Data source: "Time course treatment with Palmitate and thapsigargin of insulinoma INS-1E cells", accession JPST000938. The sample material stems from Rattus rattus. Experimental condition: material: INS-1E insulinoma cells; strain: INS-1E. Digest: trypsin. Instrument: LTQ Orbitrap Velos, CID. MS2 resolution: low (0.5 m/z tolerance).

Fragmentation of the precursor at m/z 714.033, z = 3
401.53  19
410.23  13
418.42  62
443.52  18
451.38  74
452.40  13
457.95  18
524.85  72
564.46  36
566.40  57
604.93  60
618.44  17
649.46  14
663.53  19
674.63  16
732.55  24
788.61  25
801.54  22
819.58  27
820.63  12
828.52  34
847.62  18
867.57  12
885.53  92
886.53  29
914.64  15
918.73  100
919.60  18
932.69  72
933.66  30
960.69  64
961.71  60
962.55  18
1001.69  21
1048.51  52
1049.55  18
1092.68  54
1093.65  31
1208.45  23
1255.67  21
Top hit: [iTRAQ8plex]-ISLNSLC[Carbamidomethyl]YGDM[Oxidation]DK[iTRAQ8plex]
Assignment confidence: 0.99
Also possible: none found
Modifications: an iTRAQ 8-plex tag on the N-terminus, carbamidomethylation on C7, oxidation on M11 and an iTRAQ 8-plex tag on K13
Monoisotopic mass: 2139.0802 Da
Share of listed intensity explained: 67%
Order not fixed by the main ion series: S2-L3, D10-M11
Explained peaks:
418.42  b1+
443.52  y5++
451.38  y1+
452.40  y1+ iso1
457.95  b6-H2O++
524.85  y6++
566.40  y2+
604.93  y7++
618.44  b3+
732.55  b4+
801.54  b5-H2O+
819.58  b5+
820.63  b5+ iso1
828.52  y4+
867.57  y5-H2O+
885.53  y5+
886.53  y5+ iso1
914.64  b6-H2O+
932.69  b6+
933.66  b6+ iso1
1048.51  y6+
1049.55  y6+ iso1
1092.68  b7+
1093.65  b7+ iso1
1255.67  b8+